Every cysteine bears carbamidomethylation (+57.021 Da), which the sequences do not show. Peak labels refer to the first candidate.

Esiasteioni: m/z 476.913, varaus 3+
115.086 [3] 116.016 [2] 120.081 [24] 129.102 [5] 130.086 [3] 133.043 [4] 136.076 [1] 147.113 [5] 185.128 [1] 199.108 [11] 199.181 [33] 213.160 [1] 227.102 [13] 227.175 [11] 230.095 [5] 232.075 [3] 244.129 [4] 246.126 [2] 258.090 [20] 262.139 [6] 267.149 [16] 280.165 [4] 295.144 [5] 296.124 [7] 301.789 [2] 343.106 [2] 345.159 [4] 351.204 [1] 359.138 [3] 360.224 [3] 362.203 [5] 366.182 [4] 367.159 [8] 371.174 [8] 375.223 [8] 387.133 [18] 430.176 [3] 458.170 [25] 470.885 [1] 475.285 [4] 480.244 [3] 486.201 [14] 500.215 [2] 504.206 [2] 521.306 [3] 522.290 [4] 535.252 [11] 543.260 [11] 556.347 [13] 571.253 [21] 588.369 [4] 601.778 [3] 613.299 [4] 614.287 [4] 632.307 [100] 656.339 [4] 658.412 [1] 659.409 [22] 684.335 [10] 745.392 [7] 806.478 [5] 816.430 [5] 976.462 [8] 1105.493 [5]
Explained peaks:
y1-H2O	129.102
y1-NH3	130.086
immonium C(cam)	133.043
y1	147.113
internal AL	185.128
internal PE-CO	199.108
a2	199.181
internal PE	227.102
b2	227.175
internal PC-CO	230.095
internal CA	232.075
y2-H2O	244.129
internal PC	258.090
y2	262.139
internal CAL	345.159
internal LPC	371.174
y3	375.223
internal PEC	387.133
internal PECA	458.170
internal PCID	486.201
internal IPEC	500.215
y4	535.252
internal PECAL	571.253
y10(2+)	601.778
b5	613.299
y5-H2O	614.287
y5	632.307
a6	656.339
b6	684.335
y6	745.392
y7	816.430
y8	976.462
y9	1105.493
Peptide candidates:
- IIPECALPCIDK, 0.99
Modifications: only the fixed ones
Elemental formula: C62H105N15O19S2
Calculated monoisotopic mass: 1427.7153 Da
Cleavages seen: 10 of 11
Precursor neutral mass: 1427.717 Da
Termini: one end was not made by the enzyme

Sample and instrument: Organism: Sordaria macrospora. The peptides result from digestion with trypsin.